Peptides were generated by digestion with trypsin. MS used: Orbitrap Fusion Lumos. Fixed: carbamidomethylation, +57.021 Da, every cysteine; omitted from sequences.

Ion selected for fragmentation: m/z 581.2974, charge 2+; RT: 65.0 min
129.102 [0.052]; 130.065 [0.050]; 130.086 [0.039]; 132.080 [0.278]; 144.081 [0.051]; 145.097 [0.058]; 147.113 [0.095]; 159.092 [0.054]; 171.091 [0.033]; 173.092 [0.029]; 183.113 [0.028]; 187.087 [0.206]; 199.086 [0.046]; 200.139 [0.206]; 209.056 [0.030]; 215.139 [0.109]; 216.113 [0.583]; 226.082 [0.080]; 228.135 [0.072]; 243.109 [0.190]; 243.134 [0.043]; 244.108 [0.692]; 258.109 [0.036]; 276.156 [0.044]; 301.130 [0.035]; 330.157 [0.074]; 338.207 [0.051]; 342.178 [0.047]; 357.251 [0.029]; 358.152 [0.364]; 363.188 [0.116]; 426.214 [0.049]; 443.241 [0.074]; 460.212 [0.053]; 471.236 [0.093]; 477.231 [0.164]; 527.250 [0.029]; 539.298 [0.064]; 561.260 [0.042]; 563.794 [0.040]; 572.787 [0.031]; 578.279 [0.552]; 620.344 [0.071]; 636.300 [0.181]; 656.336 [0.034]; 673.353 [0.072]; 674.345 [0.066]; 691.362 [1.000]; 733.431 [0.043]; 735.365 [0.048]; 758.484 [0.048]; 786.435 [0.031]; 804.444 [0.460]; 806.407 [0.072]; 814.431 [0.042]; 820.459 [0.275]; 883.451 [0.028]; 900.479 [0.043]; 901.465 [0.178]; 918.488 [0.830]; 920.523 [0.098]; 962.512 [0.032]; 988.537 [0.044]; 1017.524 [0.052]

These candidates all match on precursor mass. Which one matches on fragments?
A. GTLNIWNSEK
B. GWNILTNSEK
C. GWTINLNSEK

Option B. Matched b and y fragment ions: 4 for A, 11 for B and 6 for C.

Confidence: high
Marked peaks:
147.113 → y1
276.156 → y2
363.188 → y3
477.231 → y4
578.279 → y5
691.362 → y6
804.444 → y7
918.488 → y8
244.108 → b2
358.152 → b3
471.236 → b4
129.102 → y1-H2O
130.086 → y1-NH3
673.353 → y6-H2O
786.435 → y7-H2O
900.479 → y8-H2O
901.465 → y8-NH3
216.113 → a2
330.157 → a3
443.241 → a4
572.787 → precursor-NH3 2+
200.139 → NI-CO internal
215.139 → LT internal
228.135 → NI internal
301.130 → WN internal
159.092 → W immonium